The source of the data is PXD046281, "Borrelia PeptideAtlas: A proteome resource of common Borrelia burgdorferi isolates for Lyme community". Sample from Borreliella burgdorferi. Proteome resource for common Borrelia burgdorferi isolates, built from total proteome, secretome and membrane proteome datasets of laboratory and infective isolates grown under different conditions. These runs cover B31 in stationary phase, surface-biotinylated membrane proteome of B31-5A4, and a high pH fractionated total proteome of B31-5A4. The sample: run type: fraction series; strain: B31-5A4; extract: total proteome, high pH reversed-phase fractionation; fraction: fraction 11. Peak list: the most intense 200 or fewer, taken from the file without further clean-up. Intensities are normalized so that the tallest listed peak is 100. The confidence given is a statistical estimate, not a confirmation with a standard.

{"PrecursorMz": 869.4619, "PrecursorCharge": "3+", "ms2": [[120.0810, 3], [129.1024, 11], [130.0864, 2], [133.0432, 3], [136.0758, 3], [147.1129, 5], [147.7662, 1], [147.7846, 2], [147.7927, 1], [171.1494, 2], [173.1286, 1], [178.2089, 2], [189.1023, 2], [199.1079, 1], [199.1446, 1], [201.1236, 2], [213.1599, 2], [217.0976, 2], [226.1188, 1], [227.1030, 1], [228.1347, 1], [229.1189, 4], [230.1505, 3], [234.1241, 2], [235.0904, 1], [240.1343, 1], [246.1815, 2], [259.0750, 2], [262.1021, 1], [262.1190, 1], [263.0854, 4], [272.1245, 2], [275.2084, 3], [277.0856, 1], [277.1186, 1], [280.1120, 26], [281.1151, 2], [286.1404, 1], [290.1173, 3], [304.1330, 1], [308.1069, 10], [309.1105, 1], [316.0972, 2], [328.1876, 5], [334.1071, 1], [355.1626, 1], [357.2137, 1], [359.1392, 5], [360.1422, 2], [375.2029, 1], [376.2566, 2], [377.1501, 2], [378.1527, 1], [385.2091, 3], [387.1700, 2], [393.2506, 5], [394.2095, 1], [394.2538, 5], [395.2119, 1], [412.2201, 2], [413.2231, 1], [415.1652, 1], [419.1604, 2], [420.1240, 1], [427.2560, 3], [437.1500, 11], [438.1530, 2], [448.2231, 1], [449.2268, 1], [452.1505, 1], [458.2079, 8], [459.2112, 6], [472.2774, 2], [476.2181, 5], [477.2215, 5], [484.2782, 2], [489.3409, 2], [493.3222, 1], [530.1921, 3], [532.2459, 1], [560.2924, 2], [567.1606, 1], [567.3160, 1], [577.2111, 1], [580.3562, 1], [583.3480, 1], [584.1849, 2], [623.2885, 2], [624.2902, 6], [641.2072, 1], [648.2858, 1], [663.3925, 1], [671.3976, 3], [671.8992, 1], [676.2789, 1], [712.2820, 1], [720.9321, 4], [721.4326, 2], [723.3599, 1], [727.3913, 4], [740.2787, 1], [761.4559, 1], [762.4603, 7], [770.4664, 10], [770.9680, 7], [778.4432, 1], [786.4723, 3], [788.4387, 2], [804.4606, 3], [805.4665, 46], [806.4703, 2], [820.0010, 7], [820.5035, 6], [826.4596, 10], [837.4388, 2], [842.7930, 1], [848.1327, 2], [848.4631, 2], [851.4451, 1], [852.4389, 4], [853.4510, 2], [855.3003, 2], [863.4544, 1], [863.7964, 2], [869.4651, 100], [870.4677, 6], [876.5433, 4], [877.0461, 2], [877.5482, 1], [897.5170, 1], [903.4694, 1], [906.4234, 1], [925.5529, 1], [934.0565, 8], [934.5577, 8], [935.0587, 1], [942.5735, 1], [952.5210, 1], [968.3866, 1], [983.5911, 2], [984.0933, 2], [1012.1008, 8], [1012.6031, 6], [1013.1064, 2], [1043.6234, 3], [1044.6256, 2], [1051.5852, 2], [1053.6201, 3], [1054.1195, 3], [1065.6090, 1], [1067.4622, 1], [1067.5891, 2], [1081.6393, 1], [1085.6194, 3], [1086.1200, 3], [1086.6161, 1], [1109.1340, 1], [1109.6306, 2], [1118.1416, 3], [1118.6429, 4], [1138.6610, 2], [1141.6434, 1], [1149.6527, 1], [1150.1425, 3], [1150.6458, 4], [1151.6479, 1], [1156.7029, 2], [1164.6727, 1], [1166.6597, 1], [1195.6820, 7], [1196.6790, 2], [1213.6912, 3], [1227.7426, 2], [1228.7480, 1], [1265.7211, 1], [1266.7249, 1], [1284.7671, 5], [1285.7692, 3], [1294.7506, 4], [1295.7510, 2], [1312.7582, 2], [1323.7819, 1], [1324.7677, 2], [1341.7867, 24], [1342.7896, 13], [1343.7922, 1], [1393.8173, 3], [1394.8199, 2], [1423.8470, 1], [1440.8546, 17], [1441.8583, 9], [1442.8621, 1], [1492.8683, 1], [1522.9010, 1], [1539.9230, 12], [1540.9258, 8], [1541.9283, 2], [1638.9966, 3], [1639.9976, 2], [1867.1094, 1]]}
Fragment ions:
147.1129  y1 +K
275.2084  y2 +K
376.2566  y3 +T
489.3409  y4 +I
786.4723  y7 +PAE
942.5735  y8 +R
1043.6234  y9 +T
1156.7029  y10 +I
1227.7426  y11 +A
1284.7671  y12 +G
1341.7867  y13 +G
671.3976  y13^2
1440.8546  y14 +V
720.9321  y14^2
1539.9230  y15 +V
770.4664  y15^2
1638.9966  y16 +V
820.0010  y16^2
876.5433  y17^2 +L
1867.1094  y18 +D
934.0565  y18^2
983.5911  y19^2 +V
1012.1008  y20^2 +G
1085.6194  y21^2 +M[+15.9949]
1150.1425  y22^2 +E
308.1069  b2 +C[+57.0215]F
437.1500  b3 +E
584.1849  b4 +M[+15.9949]
641.2072  b5 +G
740.2787  b6 +V
855.3003  b7 +D
968.3866  b8 +L
1067.4622  b9 +V
129.1024  y1-H2O
130.0864  y1-NH3
925.5529  y8-NH3
1323.7819  y13-H2O
1324.7677  y13-NH3
1522.9010  y15-NH3
761.4559  y15-H2O^2
1053.6201  y21-CH4SO^2
1118.1416  y22-CH4SO^2
577.2111  b5-CH4SO
676.2789  b6-CH4SO
133.0432  a1
280.1120  a2
712.2820  a6
848.1327  precursor-CH4SO^3
863.4544  precursor-H2O^3
869.4651  precursor^3
171.1494  int. VV-CO
199.1446  int. VV
201.1236  int. DL-CO
213.1599  int. LV
229.1189  int. DL
230.1505  int. TK
259.0750  int. EM[+15.9949]-H2O
272.1245  int. GVD
277.0856  int. EM[+15.9949]
277.1186  int. FE
304.1330  int. M[+15.9949]GV
316.0972  int. EM[+15.9949]G-H2O
328.1876  int. VDL
334.1071  int. EM[+15.9949]G
385.2091  int. GVDL
419.1604  int. M[+15.9949]GVD
427.2560  int. VDLV
472.2774  int. EITK
120.0810  imm. F
281.1151  a2 isotope
309.1105  b2 isotope
438.1530  b3 isotope
671.8992  y13^2 isotope
721.4326  y14^2 isotope
770.9680  y15^2 isotope
820.5035  y16^2 isotope
848.4631  precursor-CH4SO^3 isotope
863.7964  precursor-H2O^3 isotope
877.0461  y17^2 isotope
877.5482  y17^2 2nd isotope
934.5577  y18^2 isotope
935.0587  y18^2 2nd isotope
984.0933  y19^2 isotope
1012.6031  y20^2 isotope
1013.1064  y20^2 2nd isotope
1044.6256  y9 isotope
1054.1195  y21-CH4SO^2 isotope
1086.1200  y21^2 isotope
1086.6161  y21^2 2nd isotope
1118.6429  y22-CH4SO^2 isotope
1150.6458  y22^2 isotope
1228.7480  y11 isotope
1285.7692  y12 isotope
1342.7896  y13 isotope
1343.7922  y13 2nd isotope
1441.8583  y14 isotope
1442.8621  y14 2nd isotope
1540.9258  y15 isotope
1541.9283  y15 2nd isotope
1639.9976  y16 isotope
Sequences that fit:
1) C[+57.0215]FEM[+15.9949]GVDLVVVGGAITRPAEITKK (99%)
Elemental formula: C114H192N30O35S2 | Calculated monoisotopic mass: 2605.3608 Da | Backbone bonds with an ion: 20 of 23